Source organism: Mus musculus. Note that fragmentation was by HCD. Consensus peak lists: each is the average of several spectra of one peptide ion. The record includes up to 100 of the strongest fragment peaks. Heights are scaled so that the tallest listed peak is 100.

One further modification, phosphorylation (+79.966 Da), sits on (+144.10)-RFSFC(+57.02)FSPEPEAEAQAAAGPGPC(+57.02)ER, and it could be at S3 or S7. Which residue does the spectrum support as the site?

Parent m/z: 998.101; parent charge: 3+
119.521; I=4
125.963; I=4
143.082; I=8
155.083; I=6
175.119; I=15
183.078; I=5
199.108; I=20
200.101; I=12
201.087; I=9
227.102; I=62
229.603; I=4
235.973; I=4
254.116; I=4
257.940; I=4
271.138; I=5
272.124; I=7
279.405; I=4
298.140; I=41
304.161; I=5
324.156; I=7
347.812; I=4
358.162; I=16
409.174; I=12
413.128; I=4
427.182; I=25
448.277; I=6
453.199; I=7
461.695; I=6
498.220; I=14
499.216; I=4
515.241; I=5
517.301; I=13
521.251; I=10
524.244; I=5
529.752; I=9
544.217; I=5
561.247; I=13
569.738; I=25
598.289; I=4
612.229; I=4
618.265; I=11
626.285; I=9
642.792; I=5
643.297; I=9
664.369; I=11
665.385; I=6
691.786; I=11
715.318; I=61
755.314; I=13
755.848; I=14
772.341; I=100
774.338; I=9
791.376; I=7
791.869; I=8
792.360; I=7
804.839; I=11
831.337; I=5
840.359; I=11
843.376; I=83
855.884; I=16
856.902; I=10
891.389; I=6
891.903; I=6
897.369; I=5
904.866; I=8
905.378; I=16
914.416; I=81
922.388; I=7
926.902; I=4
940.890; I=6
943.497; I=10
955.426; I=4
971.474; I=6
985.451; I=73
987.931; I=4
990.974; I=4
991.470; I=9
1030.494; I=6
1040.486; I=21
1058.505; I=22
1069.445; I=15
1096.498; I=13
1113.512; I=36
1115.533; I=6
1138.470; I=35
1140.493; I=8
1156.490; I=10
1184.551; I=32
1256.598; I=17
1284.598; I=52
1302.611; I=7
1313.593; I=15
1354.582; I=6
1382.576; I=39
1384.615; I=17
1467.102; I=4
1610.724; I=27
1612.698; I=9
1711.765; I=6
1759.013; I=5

So it is S3: (+144.10)-RFS(+79.97)FC(+57.02)FSPEPEAEAQAAAGPGPC(+57.02)ER. b5²⁺ at 461.695, b5 at 922.388 and b6 at 1069.445 can be explained by S3 but not by S7.

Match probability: 0.99
Fragment annotation:
internal AA	143.08
internal GP	155.08
y1	175.12
internal EA-H2O	183.08
internal PE-CO	199.11
internal AQ	200.10
internal EA	201.09
internal PE	227.10
internal AQA	271.14
y4-H2O²⁺	272.12
internal PEA	298.14
y2	304.16
internal PEP	324.16
y6²⁺	358.16
internal EPEA	427.18
b2	448.28
internal PEPE	453.20
b5²⁺	461.70
internal PEAEA	498.22
internal PEAEA 13C	499.22
b3-H3PO4	517.30
b7-H3PO4²⁺	529.75
y4-NH3	544.22
y4	561.25
b7-H2O²⁺	569.74
y5	618.27
internal PEAEAQ	626.29
b9-H3PO4²⁺	642.79
b4-H3PO4	664.37
b9²⁺	691.79
y6	715.32
y7-NH3	755.31
b11-H3PO4²⁺	755.85
y7	772.34
b12-H3PO4²⁺	791.38
b12-H3PO4²⁺ 13C	791.87
b12-H3PO4²⁺ 13C2	792.36
b11²⁺	804.84
b12²⁺	840.36
y8	843.38
b13-H3PO4²⁺	855.88
b13²⁺	904.87
b13²⁺ 13C	905.38
y9	914.42
b5	922.39
b15-H3PO4²⁺	955.43
b6-H3PO4	971.47
y10	985.45
b7-H3PO4	1058.51
b6	1069.45
y11-NH3	1096.50
y11	1113.51
b7-H2O	1138.47
b7	1156.49
y12	1184.55
b9-H3PO4	1284.60
y13	1313.59
a9	1354.58
b9	1382.58
y14	1384.62
y16	1610.72